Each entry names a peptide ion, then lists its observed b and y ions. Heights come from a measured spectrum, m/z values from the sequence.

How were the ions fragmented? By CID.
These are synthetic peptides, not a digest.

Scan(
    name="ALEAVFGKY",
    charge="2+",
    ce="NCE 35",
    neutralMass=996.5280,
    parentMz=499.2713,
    mass_to_charge=np.array([182.081, 185.128, 310.176, 314.171, 342.689, 367.198, 385.208, 407.211, 408.734, 463.753, 484.277, 514.266, 613.334, 631.345, 684.372, 688.366, 813.414, 816.461]),
    ab=np.array([68, 21, 6, 12, 1, 40, 22, 8, 6, 3, 67, 67, 29, 35, 50, 8, 51, 100]),
    assignment=["y1", "b2", "y2", "b3", "y6²⁺", "y3", "b4", "y7²⁺", "b8²⁺", "y8²⁺", "b5", "y4", "y5", "b6", "y6", "b7", "y7", "b8"]
)

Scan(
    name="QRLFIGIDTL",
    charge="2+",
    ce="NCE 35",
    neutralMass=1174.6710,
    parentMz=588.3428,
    mass_to_charge=np.array([233.150, 285.167, 329.705, 348.177, 398.251, 414.758, 461.261, 472.272, 518.282, 522.795, 524.313, 545.319, 631.366, 658.404, 715.425, 778.435, 828.509, 891.519, 943.536, 1044.584]),
    ab=np.array([9, 4, 13, 15, 4, 5, 2, 17, 17, 100, 3, 16, 14, 43, 8, 3, 69, 6, 20, 4]),
    assignment=["y2", "b2", "b5²⁺", "y3", "b3", "b7²⁺", "y4", "b8²⁺", "y5", "b9²⁺", "y9²⁺", "b4", "y6", "b5", "b6", "y7", "b7", "y8", "b8", "b9"]
)

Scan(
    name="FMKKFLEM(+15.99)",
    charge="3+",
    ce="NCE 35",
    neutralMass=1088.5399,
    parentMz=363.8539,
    mass_to_charge=np.array([166.053, 279.116, 295.096, 341.691, 398.233, 406.223, 407.211, 462.754, 471.743]),
    ab=np.array([29, 12, 8, 21, 33, 17, 4, 100, 75]),
    assignment=["y1", "b2", "y2", "b5²⁺", "b6²⁺", "y6²⁺", "b3", "b7²⁺", "y7²⁺"]
)

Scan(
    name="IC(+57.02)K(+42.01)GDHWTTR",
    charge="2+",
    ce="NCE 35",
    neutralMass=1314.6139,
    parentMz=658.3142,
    mass_to_charge=np.array([274.122, 276.167, 377.214, 444.228, 470.211, 501.249, 521.757, 563.294, 571.258, 601.772, 616.276, 700.353, 753.335, 815.379, 872.401, 939.414, 1040.462, 1042.506, 1141.510, 1202.537]),
    ab=np.array([9, 7, 24, 14, 15, 3, 62, 39, 3, 100, 18, 51, 23, 13, 73, 20, 9, 64, 5, 3]),
    assignment=["b2", "y2", "y3", "b3", "b7²⁺", "b4", "y8²⁺", "y4", "b9²⁺", "y9²⁺", "b5", "y5", "b6", "y6", "y7", "b7", "b8", "y8", "b9", "y9"]
)

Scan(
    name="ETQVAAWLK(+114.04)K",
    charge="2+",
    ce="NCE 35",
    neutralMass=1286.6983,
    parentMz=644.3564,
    mass_to_charge=np.array([231.098, 359.156, 389.251, 415.748, 458.225, 465.282, 502.335, 529.262, 571.304, 579.835, 600.299, 688.414, 759.451, 786.378, 830.488, 899.462, 929.557, 1057.615, 1141.600]),
    ab=np.array([1, 13, 26, 3, 16, 1, 43, 39, 2, 10, 20, 86, 89, 14, 100, 17, 33, 6, 15]),
    assignment=["b2", "b3", "y2", "y6²⁺", "b4", "y7²⁺", "y3", "b5", "b9²⁺", "y9²⁺", "b6", "y4", "y5", "b7", "y6", "b8", "y7", "y8", "b9"]
)